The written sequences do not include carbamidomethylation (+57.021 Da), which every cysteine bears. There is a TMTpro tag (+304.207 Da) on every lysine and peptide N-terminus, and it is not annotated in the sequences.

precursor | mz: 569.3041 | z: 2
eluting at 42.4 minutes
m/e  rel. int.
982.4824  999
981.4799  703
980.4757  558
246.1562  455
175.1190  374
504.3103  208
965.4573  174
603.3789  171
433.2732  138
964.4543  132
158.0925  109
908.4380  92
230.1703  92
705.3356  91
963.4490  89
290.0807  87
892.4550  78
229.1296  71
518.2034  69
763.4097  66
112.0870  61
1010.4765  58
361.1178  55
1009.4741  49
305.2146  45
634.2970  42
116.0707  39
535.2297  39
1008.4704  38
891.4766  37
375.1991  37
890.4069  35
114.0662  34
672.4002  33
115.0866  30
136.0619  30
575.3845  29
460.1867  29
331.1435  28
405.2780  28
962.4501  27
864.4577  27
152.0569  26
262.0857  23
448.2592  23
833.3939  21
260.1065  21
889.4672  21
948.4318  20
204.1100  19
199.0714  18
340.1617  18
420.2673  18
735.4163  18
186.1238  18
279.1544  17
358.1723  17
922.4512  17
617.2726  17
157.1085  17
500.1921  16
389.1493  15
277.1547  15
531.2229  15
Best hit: QAVCEAR, very high
Chemical formula: C40[13C]7H81N13[15N]2O15S
Theoretical neutral mass: 1136.5933 Da
Cleavages seen: 6 of 6
Protein's organism: Homo sapiens
Explained peaks: Imm-R-NH3 = 112.09; y1-H2O+ = 157.11; y1-NH3+ = 158.09; y1+ = 175.12; y2-NH3+ = 229.13; y2+ = 246.16; whole tag = 305.21; int(AVC) = 331.14; y3-NH3+ = 358.17; int(CEA) = 361.12; y3+ = 375.20; int(VCE) = 389.15; a1+ = 405.28; b1+ = 433.27; int(AVCE) = 460.19; b2+ = 504.31; y4-NH3+ = 518.20; y4+ = 535.23; a3+ = 575.38; b3+ = 603.38; y5-NH3+ = 617.27; y5+ = 634.30; y6+ = 705.34; a4+ = 735.42; b4+ = 763.41; a5+ = 864.46; b5+ = 892.46

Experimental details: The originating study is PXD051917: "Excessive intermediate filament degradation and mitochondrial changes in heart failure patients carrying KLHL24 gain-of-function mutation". Material from Homo sapiens was analysed. Proteolysis was carried out with trypsin. Tandem mass spectra were obtained on Orbitrap Exploris 480 by means of HCD fragmentation.